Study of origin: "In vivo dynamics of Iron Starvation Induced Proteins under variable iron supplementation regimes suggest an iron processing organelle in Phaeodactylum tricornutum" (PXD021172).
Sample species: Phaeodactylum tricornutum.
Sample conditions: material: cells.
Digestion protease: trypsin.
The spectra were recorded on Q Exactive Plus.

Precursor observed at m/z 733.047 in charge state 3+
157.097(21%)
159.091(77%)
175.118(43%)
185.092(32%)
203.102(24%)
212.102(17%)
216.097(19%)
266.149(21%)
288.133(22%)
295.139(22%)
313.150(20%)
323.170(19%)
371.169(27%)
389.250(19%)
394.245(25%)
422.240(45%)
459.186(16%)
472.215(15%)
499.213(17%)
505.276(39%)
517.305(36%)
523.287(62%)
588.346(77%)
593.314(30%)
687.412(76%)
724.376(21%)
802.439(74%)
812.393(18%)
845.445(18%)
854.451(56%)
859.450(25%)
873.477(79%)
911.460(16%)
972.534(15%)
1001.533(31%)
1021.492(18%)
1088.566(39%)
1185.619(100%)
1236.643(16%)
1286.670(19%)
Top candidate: TTWTPPAGVTPSQADVAQTIR
Confidence: 99%
Elemental formula: C96H153N27O32
Bond coverage: 14 of 20
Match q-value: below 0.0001
From protein: DUF1499 domain-containing protein (PTTT1_LOCUS21154, A0A8J9TL52)
Location: 68-88
Observed mass: 2196.119 Da
Peak annotations:
157.097  internal GV
159.091  imm W
175.118  y1
185.092  b2-H2O
203.102  b2
216.097  internal SQ
266.149  internal PPA
288.133  internal TW
295.139  internal PSQ-H2O
313.150  internal PSQ
323.170  internal PPAG
371.169  b3-H2O
389.250  y3
422.240  internal PPAGV
472.215  b4-H2O
499.213  internal PSQAD
517.305  y4
523.287  internal PPAGVT
588.346  y5
593.314  y11(2+)
687.412  y6
802.439  y7
812.393  b8
845.445  y17-H2O(2+)
854.451  y17(2+)
873.477  y8
911.460  b9
1001.533  y9
1088.566  y10
1185.619  y11
1286.670  y12